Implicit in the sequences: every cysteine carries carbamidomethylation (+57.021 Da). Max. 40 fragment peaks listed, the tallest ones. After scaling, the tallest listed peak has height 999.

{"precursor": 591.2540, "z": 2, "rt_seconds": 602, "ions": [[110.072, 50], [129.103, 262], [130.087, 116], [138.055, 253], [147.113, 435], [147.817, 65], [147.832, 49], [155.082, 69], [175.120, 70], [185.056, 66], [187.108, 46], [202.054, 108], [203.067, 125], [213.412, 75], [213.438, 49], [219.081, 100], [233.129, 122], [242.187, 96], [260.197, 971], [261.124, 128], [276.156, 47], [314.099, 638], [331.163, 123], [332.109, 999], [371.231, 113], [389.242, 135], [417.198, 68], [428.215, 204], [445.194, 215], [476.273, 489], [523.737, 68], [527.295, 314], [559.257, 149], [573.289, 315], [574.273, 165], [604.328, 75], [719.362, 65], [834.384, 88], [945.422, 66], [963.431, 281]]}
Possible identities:
* AM[Oxidation]EDDGTGLEK (confidence 99%)
Modifications: oxidation on M2; Elemental formula: C46H76N12O22S; Matched intensity: 25%; Cleavages seen: 7 of 10; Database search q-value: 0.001; Source protein: Serpin B6 (serpinb1l3, Q7T309); Protein positions: 236-246; Neutral mass: 1180.493 Da; Termini: one end was not made by the enzyme; Order taken from the database: A1-M2, G6-G8
Assignments:
ion	m/z
y1-H2O	129.10
y1-NH3	130.09
y1	147.11
b2-CH4SO	155.08
b2	219.08
y2	276.16
y3-H2O	371.23
y3	389.24
prec-CH4SO(2+)	559.26
y6	604.33
y7	719.36
y8	834.38
y9-H2O	945.42
y9	963.43

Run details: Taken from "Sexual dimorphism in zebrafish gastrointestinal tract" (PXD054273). In terms of species, the sample is from Danio rerio. Recorded for this sample: material: gastrointestinal tract. The peptides come from proteins digested with trypsin. Tandem mass spectra were obtained on Q Exactive HF by means of HCD fragmentation.